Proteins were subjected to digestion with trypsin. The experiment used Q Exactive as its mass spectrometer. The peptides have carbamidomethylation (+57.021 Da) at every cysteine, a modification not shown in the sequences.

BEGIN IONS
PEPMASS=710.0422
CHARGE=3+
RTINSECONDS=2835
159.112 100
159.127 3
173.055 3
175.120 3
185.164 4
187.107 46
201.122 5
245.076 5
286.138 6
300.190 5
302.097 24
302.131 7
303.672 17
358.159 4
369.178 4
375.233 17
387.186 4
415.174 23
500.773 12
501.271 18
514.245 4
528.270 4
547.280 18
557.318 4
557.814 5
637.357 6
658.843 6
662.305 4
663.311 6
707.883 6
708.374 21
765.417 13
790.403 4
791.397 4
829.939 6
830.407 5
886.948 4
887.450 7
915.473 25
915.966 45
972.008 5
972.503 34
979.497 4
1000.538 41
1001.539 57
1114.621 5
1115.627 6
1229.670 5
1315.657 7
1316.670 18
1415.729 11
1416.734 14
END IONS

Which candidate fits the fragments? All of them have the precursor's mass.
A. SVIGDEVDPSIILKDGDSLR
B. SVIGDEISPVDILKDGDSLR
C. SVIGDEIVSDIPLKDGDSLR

C

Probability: 0.99
Ions assigned: {"a2": 159.112, "y1": 175.120, "b2": 187.107, "int. IGD": 286.138, "b3": 300.190, "int. GDE": 302.097, "int. VSD": 302.131, "int. DEI": 358.159, "y3": 375.233, "y7-NH3^2": 387.186, "y9^2": 500.773, "y5": 547.280, "y10^2": 557.318, "y6": 662.305, "y13^2": 707.883, "y7": 790.403, "y9": 1000.538}